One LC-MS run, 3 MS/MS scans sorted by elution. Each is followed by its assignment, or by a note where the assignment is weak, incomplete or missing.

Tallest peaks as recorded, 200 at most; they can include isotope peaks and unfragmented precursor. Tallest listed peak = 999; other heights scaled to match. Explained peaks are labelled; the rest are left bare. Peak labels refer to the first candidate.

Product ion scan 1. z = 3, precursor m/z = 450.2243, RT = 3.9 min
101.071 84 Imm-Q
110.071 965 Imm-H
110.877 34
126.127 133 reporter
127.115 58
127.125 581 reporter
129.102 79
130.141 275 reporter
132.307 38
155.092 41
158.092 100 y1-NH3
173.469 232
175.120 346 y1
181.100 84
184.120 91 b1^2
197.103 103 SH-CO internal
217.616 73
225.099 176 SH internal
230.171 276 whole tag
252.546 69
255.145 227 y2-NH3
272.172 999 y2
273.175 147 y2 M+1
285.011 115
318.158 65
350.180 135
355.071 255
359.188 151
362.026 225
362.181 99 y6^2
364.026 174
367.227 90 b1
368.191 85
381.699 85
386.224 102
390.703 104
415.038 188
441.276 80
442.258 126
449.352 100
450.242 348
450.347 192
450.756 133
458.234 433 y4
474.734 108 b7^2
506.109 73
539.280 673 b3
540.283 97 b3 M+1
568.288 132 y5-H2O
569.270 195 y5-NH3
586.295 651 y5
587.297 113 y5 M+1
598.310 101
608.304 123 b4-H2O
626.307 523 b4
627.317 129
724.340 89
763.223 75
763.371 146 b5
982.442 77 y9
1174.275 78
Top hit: (+229.16)-HGN(+0.98)SHQGEPR
Certainty: 98%

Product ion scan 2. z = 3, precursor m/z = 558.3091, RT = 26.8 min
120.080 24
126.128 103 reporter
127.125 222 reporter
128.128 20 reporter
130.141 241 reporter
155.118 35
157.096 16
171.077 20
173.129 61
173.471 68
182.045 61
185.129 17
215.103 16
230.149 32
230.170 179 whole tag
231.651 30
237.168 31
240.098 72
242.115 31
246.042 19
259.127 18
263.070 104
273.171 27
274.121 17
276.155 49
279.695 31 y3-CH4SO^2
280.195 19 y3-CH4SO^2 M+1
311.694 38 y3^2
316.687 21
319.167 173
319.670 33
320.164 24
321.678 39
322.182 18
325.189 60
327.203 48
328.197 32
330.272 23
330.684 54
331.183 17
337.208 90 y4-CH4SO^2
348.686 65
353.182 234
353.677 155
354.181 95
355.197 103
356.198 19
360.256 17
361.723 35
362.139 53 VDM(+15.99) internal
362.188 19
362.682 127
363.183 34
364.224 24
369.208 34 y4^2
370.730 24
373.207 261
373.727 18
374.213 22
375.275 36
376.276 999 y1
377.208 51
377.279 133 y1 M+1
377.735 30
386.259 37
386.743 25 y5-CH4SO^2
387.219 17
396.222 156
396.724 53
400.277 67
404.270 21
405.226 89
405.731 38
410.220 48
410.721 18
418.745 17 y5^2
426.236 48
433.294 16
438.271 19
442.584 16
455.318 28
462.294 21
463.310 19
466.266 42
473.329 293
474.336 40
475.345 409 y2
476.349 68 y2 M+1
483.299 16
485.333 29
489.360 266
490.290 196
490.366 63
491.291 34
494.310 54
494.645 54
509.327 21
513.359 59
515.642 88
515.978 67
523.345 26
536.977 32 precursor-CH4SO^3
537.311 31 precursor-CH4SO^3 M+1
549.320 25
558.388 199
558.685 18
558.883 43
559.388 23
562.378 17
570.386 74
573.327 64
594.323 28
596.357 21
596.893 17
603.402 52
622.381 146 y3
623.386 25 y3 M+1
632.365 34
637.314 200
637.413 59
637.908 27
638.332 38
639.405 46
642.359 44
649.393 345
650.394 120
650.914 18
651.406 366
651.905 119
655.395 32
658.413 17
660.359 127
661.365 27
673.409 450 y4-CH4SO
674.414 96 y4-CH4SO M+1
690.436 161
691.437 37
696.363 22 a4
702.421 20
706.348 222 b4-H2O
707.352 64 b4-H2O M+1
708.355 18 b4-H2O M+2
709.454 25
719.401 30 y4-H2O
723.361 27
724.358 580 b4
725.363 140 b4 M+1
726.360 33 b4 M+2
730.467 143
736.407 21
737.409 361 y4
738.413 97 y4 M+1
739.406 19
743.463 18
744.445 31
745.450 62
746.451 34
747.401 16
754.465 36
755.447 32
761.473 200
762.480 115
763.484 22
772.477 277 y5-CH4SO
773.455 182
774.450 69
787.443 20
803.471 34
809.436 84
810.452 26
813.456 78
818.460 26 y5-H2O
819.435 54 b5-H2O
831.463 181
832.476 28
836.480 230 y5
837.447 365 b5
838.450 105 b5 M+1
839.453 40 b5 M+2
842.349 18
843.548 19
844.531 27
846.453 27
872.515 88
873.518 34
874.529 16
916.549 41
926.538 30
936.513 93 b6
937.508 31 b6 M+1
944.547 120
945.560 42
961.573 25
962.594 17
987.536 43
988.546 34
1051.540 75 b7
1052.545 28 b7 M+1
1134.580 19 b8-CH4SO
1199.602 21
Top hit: (+229.16)-M(+31.99)LMSIVDM(+15.99)VK(+229.16)
Certainty: 50%
Close rivals: (+229.16)-MLM(+31.99)SIVDM(+15.99)VK(+229.16) [40%]

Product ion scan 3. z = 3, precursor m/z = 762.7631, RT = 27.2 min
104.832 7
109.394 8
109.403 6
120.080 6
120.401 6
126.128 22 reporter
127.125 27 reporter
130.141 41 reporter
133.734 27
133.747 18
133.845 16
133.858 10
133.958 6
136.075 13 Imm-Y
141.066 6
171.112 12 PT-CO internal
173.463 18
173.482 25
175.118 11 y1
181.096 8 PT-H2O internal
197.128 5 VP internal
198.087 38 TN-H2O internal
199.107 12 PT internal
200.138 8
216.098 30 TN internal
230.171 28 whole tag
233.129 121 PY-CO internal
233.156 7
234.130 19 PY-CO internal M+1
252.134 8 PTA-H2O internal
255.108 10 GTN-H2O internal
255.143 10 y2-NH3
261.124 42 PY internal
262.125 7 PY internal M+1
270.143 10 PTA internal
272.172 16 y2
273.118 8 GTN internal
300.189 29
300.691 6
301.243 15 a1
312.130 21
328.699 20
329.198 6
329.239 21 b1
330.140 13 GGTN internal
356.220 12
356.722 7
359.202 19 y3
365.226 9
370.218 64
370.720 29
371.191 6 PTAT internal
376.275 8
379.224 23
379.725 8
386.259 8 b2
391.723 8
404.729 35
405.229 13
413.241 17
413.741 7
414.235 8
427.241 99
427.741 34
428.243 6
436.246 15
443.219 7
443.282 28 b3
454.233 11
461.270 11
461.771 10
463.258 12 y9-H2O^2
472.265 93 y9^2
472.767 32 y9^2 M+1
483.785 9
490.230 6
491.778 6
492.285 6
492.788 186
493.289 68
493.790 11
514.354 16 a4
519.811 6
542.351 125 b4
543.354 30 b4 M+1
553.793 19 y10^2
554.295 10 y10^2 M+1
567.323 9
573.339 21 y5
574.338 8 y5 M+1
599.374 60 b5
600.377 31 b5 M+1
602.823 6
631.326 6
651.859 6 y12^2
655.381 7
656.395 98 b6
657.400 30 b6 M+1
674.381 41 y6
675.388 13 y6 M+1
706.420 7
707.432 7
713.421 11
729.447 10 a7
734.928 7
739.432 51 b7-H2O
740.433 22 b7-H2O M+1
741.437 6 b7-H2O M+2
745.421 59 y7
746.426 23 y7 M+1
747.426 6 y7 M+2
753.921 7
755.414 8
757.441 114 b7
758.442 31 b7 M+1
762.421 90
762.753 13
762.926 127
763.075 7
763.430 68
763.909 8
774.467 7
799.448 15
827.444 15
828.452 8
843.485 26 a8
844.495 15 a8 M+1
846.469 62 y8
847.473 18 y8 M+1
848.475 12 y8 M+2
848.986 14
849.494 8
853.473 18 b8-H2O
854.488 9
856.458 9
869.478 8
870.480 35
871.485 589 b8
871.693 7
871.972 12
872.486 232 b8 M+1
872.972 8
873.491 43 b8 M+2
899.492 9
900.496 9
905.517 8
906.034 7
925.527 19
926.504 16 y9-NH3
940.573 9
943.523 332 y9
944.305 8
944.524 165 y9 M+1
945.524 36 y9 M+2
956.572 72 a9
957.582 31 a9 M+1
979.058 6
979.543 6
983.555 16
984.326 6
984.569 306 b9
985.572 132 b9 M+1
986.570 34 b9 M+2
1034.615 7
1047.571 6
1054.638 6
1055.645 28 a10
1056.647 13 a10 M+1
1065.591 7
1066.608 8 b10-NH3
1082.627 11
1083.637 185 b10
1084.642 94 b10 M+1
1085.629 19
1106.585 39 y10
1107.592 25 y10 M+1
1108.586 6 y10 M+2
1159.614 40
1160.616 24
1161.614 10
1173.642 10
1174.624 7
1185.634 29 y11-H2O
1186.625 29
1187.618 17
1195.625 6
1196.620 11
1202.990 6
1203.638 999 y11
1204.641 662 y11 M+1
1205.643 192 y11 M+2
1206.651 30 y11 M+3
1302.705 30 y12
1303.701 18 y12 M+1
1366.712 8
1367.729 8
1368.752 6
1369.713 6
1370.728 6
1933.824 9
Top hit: (+229.16)-VGGVGGTNLVPYPTATTISPR
Certainty: 99%

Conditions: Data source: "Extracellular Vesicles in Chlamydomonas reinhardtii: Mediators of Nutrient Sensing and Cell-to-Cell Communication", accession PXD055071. The analysed material came from Chlamydomonas reinhardtii. Experimental condition: material: extracellular vesicles from culture medium. The proteins were cleaved with trypsin. Instrument: Orbitrap Fusion (fragmentation by HCD).